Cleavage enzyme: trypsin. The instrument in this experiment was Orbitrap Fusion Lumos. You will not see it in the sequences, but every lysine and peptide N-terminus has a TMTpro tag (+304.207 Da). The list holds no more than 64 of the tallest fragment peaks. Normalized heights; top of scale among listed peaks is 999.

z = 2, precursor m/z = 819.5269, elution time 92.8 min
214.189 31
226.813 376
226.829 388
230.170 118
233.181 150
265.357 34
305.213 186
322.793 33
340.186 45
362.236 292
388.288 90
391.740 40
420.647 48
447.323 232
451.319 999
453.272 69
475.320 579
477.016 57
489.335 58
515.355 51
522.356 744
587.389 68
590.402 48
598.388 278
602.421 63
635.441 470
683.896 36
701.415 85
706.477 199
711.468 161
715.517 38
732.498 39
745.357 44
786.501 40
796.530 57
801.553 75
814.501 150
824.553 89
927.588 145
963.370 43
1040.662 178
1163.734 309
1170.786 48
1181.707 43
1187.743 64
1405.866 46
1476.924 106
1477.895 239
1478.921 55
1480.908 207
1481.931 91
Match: GIPT(+27.99)LLLFK (very likely)
Chemical formula: C67[13C]14H134N12[15N]4O18 | Precursor error: -1.3 ppm | Bonds covered: 7 of 8 | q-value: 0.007
Interpreted peaks: cleaved tag (305.21), IPT(+27.99) internal (340.19), b1 (362.24), a2 (447.32), y1 (451.32), IPT(+27.99)L internal (453.27), b2 (475.32), y2 (598.39), b4 (701.42), y3 (711.47), a5 (786.50), b5 (814.50), y4 (824.55), b6 (927.59), b7 (1040.66), y7 (1163.73), b8 (1187.74)